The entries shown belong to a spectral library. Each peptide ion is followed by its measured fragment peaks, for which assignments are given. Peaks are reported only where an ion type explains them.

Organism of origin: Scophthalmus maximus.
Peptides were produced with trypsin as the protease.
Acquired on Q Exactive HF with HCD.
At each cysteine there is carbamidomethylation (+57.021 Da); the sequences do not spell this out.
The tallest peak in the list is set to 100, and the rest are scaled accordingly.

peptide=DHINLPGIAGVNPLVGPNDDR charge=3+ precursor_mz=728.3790
[110.071, 10](H immonium) [129.102, 14](internal GV-CO) [155.082, 3](internal PG)
[157.098, 5](internal GV) [175.119, 15](y1) [183.149, 14](internal LP-CO)
[200.139, 8](internal IN-CO) [211.144, 13](internal LP) [212.103, 6](internal NP)
[214.119, 5](internal VN) [228.135, 7](internal IN) [242.151, 7](internal GIA)
[253.094, 10](b2) [271.142, 6](internal GVN) [290.146, 14](y2)
[308.638, 3](y5²⁺) [310.213, 5](internal PLV) [325.187, 7](internal NLP)
[337.150, 3](y6²⁺) [342.176, 7](internal AGVN) [366.177, 7](b3)
[374.197, 3](b7²⁺) [430.733, 12](b8²⁺) [466.253, 14](b9²⁺)
[480.219, 12](b4) [491.751, 24](y9²⁺) [494.767, 11](b10²⁺)
[544.299, 8](b11²⁺) [548.774, 3](y10²⁺) [565.310, 7](a5)
[592.310, 3](b12-H2O²⁺) [593.304, 47](b5) [601.322, 7](b12²⁺)
[616.268, 21](y5) [649.844, 9](b13²⁺) [673.290, 100](y6)
[690.359, 3](b6) [719.383, 3](a7) [722.376, 5](prec-H2O³⁺)
[747.379, 25](b7) [772.359, 53](y7) [860.462, 25](b8)
[885.443, 13](y8) [914.479, 3](b9-NH3) [931.499, 15](b9)
[964.477, 3](y9-H2O) [982.495, 75](y9) [988.522, 49](b10)
[1059.601, 3](a11) [1087.589, 17](b11) [1096.541, 28](y10)
[1184.609, 3](b12-NH3) [1201.632, 24](b12) [1252.631, 5](y12)
Estimated confidence: confident

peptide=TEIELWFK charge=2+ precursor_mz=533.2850
[120.081, 28](F immonium) [129.102, 15](y1-H2O) [130.086, 7](y1-NH3)
[147.113, 19](y1) [159.092, 12](W immonium) [203.103, 100](a2)
[213.086, 8](b2-H2O) [215.139, 11](internal EI-CO) [231.098, 93](b2)
[243.134, 19](internal EI) [294.182, 33](y2) [300.169, 8](internal LW)
[356.218, 15](internal IEL) [429.216, 6](internal ELW) [480.258, 29](y3)
[524.284, 5](prec-H2O²⁺) [542.296, 5](internal IELW) [593.349, 24](y4)
[704.378, 8](y5-H2O) [722.387, 43](y5) [835.471, 89](y6)
[946.512, 6](y7-H2O)
Estimated confidence: confident

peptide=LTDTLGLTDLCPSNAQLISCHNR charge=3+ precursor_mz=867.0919
[133.043, 8](C(cam) immonium) [175.119, 8](y1) [187.144, 25](a2)
[189.087, 3](internal TD-CO) [197.128, 8](b2-H2O) [215.139, 30](b2)
[217.082, 14](internal TD) [272.161, 6](internal TLG) [274.123, 4](internal LC)
[284.198, 3](internal LGL) [289.162, 10](y2) [300.119, 14](internal TDT-H2O)
[312.155, 16](b3-H2O) [318.129, 13](internal TDT) [330.166, 21](b3)
[370.173, 4](internal PSNA) [385.244, 4](internal TLGL) [387.188, 19](internal DTLG)
[403.220, 6](a4) [413.203, 32](b4-H2O) [426.220, 8](y3)
[431.214, 38](b4) [443.248, 4](internal LTDL) [490.195, 6](internal TDLC)
[516.302, 14](a5) [526.288, 13](b5-H2O) [544.299, 12](b5)
[573.325, 3](a6) [583.307, 12](b6-H2O) [586.250, 11](y4)
[601.318, 14](b6) [606.798, 3](y10²⁺) [673.283, 60](y5)
[686.407, 3](a7) [690.330, 7](y12-NH3²⁺) [696.391, 9](b7-H2O)
[698.841, 54](y12²⁺) [714.407, 7](b7) [769.854, 3](y13-H2O²⁺)
[770.340, 7](y13-NH3²⁺) [778.857, 35](y13²⁺) [786.369, 32](y6)
[835.400, 21](y14²⁺) [892.912, 21](y15²⁺) [899.452, 24](y7)
[930.478, 4](b9) [934.931, 9](y16-NH3²⁺) [943.437, 56](y16²⁺)
[991.471, 5](y17-NH3²⁺) [999.979, 20](y17²⁺) [1019.493, 8](y18-H2O²⁺)
[1019.982, 14](y18-NH3²⁺) [1027.512, 19](y8) [1028.493, 100](y18²⁺)
[1076.514, 5](y19-NH3²⁺) [1085.039, 21](y19²⁺) [1098.553, 12](y9)
[1185.584, 5](b11-H2O) [1193.068, 13](y21²⁺) [1212.595, 9](y10)
[1243.591, 3](y22²⁺) [1299.634, 7](y11) [1379.657, 7](y12-NH3)
[1396.677, 85](y12) [1556.701, 17](y13) [1669.785, 4](y14)
Estimated confidence: confident

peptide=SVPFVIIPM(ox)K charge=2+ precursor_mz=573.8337
[120.081, 100](F immonium) [129.102, 29](y1-H2O) [130.087, 4](y1-NH3)
[147.113, 13](y1) [159.113, 48](a2) [187.110, 14](b2)
[284.162, 5](b3) [327.203, 10](y3-CH4SO) [391.201, 95](y3)
[432.257, 24](y7²⁺) [440.288, 5](y4-CH4SO) [448.783, 18](y8-CH4SO²⁺)
[480.783, 80](y8²⁺) [504.286, 21](y4) [617.369, 31](y5)
[652.442, 12](y6-CH4SO) [716.437, 53](y6) [863.505, 24](y7)
[896.560, 5](y8-CH4SO) [960.554, 14](y8)
Estimated confidence: confident